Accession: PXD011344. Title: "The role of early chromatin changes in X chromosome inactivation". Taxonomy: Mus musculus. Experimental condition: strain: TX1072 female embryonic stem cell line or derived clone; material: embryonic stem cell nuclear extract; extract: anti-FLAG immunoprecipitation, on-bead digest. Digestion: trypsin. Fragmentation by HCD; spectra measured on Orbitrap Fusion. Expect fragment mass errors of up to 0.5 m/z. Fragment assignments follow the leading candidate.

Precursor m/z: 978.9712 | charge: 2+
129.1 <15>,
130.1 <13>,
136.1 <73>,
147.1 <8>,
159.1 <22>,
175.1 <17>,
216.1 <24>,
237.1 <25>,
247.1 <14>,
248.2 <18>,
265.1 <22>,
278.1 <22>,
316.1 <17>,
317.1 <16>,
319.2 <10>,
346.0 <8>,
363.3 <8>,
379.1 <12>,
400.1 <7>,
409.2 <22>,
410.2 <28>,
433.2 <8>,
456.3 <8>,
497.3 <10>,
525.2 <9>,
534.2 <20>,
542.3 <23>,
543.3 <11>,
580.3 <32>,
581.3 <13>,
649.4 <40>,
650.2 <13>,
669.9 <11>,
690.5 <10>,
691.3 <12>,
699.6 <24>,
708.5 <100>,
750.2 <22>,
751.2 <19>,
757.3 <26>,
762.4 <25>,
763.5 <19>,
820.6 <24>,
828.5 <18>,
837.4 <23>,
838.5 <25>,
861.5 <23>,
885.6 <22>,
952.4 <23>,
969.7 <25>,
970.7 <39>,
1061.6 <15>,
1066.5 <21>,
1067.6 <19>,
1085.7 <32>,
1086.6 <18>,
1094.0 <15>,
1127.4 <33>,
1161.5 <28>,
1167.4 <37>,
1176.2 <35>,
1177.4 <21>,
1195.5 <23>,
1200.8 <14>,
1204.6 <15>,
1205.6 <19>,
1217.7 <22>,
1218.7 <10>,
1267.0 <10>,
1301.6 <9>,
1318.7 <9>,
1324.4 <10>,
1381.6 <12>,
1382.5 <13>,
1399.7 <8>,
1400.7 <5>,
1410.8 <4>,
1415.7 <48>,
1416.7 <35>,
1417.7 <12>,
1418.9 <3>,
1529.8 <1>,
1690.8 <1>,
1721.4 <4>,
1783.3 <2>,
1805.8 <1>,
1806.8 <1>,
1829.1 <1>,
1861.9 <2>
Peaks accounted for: 147.1 = y1 +K | 248.2 = y2 +T | 319.2 = y3 +A | 433.2 = y4 +N | 534.2 = y5 +T | 649.4 = y6 +D | 762.4 = y7 +I | 861.5 = y8 +V | 1204.6 = y11 +TNQ | 1318.7 = y12 +N | 1415.7 = y13 +P | 708.5 = y13++ | 1529.8 = y14 +N | 265.1 = b2 +YT | 542.3 = b4 +YN | 1195.5 = b10 | 129.1 = y1-H2O | 1301.6 = y12-NH3 | 247.1 = b2-H2O | 410.2 = b3-H2O | 525.2 = b4-NH3 | 837.4 = b7-NH3 | 237.1 = a2 | 400.1 = a3 | 543.3 = b4 iso1 | 650.2 = y6 iso1 | 1416.7 = y13 iso1
Best hit: YTYNPNTNQVIDTNATK (firm)
Mods: none
Formula: C84H129N23O31
Theoretical neutral mass: 1955.9225 Da
Precursor mass error: +2.7 ppm
Backbone bonds with an ion: 13 of 16
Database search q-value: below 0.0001
Protein's organism: Mus musculus